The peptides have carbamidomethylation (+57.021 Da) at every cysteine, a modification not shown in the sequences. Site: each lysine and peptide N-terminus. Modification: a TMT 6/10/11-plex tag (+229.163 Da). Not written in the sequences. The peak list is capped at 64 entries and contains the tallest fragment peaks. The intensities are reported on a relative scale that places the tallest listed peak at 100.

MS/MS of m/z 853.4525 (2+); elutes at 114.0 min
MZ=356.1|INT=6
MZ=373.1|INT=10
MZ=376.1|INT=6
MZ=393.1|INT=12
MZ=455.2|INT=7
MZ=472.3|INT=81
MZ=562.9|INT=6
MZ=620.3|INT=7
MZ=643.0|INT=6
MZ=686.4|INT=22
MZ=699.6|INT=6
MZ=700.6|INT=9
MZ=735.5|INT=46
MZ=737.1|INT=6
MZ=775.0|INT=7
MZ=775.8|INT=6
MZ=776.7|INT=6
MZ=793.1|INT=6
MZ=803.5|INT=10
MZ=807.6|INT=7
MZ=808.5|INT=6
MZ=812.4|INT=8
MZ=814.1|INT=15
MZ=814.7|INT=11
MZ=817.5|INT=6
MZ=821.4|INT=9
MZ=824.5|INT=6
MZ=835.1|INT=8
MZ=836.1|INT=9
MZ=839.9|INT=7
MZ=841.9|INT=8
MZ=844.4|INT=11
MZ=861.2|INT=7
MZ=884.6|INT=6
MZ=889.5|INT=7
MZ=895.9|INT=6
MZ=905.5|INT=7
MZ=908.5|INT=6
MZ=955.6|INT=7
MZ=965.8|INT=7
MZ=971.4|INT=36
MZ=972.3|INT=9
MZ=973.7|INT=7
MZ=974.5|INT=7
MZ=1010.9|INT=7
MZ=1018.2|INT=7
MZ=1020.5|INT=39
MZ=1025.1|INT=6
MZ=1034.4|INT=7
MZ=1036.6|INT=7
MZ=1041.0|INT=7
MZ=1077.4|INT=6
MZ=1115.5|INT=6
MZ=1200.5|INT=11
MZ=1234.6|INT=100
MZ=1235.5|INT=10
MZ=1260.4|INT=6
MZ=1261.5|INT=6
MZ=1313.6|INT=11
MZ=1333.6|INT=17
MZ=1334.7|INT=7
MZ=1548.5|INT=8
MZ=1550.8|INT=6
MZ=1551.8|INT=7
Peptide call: YLGGDGLDVDVPTR, probability 0.99
Molecular formula: C72[13C]4H121N18[15N]O25; Matched intensity: 58%; Backbone bonds with an ion: 8 of 13; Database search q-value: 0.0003; Protein match: Sphingolipid delta(4)-desaturase/C4-monooxygenase DES2 (DEGS2, Q6QHC5); Taxon: Homo sapiens; Residues whose order the peaks leave open: G6-L7, V9-D10, P12-R14
Fragment assignments:
ion	m/z
b10	1234.6
y4	472.3
b5	735.5
b8	1020.5
y9	971.4
y6	686.4
b11	1333.6
b1	393.1
y12	1200.5
y13	1313.6
precursor-H2O++	844.4
b10 13C	1235.5
y3	373.1
y9 13C	972.3
y4-NH3	455.2
b4	620.3
b7	905.5
b11 13C	1334.7
y3-NH3	356.1

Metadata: Taxon: Homo sapiens. Proteolytic enzyme: trypsin. How were the spectra acquired? On Orbitrap Fusion, using CID. Fragment m/z values are accurate only to about 0.5.